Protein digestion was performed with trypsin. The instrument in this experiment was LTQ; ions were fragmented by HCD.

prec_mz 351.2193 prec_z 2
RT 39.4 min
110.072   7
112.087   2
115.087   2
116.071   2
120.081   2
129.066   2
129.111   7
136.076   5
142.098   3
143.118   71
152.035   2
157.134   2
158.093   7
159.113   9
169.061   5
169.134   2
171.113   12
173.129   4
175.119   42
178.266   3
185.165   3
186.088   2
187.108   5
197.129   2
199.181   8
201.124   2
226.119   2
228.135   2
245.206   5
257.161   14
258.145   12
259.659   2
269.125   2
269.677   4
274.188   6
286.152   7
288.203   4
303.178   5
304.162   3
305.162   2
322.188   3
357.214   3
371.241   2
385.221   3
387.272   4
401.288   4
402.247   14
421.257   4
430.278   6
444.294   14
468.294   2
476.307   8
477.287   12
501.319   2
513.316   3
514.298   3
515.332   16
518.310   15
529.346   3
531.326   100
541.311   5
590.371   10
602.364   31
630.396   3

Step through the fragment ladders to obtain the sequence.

With a charge of 2+, the precursor at m/z 351.2193 amounts to 700.424 Da as a neutral molecule.

y series, read from the C-terminus, beginning at water plus a proton (19.018):
y1 175.119: +156.101 = R
y2 274.188: +99.069 = V
y3 387.272: +113.084 = L/I
y4 444.294: +57.022 = G
y5 531.326: +87.032 = S
y6 630.396: +99.070 = V
Final y -> MH+: 71.04 = A

b ladder (N-terminus first), start = proton (1.007):
b2 171.113: +170.106 = maybe A + V, or G + L/I; order not shown
b3 258.145: +87.032 = S

Calculated mass 700.423 Da; matched peptide AVSGIVR. The ladders do not distinguish L from I.

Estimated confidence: firm
Fragment ions: imm(R-NH3) = 112.087 | a2 = 143.118 | y1-NH3 = 158.093 | int. VS-CO = 159.113 | b2 = 171.113 | y1 = 175.119 | int. VS = 187.108 | y2-NH3 = 257.161 | b3 = 258.145 | y2 = 274.188 | int. VSGI = 357.214 | y3 = 387.272 | y4 = 444.294 | y5-H2O = 513.316 | y5-NH3 = 514.298 | y5 = 531.326 | y6 = 630.396